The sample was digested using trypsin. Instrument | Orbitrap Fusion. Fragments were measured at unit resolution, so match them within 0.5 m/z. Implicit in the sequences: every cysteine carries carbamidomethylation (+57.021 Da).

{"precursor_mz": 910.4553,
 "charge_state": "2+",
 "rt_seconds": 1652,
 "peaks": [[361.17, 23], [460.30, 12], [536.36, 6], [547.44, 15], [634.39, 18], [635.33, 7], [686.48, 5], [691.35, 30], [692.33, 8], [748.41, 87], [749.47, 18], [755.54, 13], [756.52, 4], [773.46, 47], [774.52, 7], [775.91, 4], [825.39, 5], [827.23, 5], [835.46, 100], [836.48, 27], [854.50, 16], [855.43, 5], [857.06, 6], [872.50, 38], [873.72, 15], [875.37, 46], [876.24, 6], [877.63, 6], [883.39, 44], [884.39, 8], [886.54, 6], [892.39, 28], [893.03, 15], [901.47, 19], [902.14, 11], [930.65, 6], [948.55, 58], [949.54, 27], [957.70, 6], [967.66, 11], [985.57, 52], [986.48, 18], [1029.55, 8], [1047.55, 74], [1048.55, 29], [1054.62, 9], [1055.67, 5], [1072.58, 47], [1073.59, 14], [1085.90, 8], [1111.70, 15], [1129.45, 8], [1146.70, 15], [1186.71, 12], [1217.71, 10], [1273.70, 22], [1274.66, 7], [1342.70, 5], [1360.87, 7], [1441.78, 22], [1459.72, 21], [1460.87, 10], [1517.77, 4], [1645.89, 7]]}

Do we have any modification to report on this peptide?
No, nothing to report.

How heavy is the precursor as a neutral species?
Computed: 1818.896 Da. Method: (m/z − 1.00728) × 2.

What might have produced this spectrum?
GLETSDAVVLSGGSSVGER [almost certain]

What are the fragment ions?
m/z 361.17: y3
m/z 460.30: y4
m/z 547.44: y5
m/z 634.39: y6
m/z 635.33: y6 iso1
m/z 691.35: y7
m/z 692.33: y7 iso1
m/z 748.41: y8
m/z 749.47: y8 iso1
m/z 755.54: b8-H2O
m/z 756.52: b8-H2O iso1
m/z 773.46: b8
m/z 774.52: b8 iso1
m/z 825.39: y17(2+)
m/z 835.46: y9
m/z 836.48: y9 iso1
m/z 854.50: b9-H2O
m/z 855.43: b9-H2O iso1
m/z 872.50: b9
m/z 901.47: precursor-H2O(2+)
m/z 930.65: y10-H2O
m/z 948.55: y10
m/z 949.54: y10 iso1
m/z 967.66: b10-H2O
m/z 985.57: b10
m/z 986.48: b10 iso1
m/z 1029.55: y11-H2O
m/z 1047.55: y11
m/z 1048.55: y11 iso1
m/z 1054.62: b11-H2O
m/z 1055.67: b11-H2O iso1
m/z 1072.58: b11
m/z 1073.59: b11 iso1
m/z 1111.70: b12-H2O
m/z 1146.70: y12
m/z 1186.71: b13
m/z 1217.71: y13
m/z 1273.70: b14
m/z 1274.66: b14 iso1
m/z 1342.70: b15-H2O
m/z 1360.87: b15
m/z 1441.78: b16-H2O
m/z 1459.72: b16
m/z 1460.87: b16 iso1
m/z 1645.89: b18

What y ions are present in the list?
y3, y4, y5, y6, y7, y8, y9, y10, y11, y12, y13 and y17.

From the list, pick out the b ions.
b8, b9, b10, b11, b13, b14, b15, b16 and b18.

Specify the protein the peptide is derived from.
Molybdopterin molybdenumtransferase (PTZ04_00445, A0ABT5UL36), residues 246 to 264; it is shared, with other genes numbering 2.

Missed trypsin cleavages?
None present.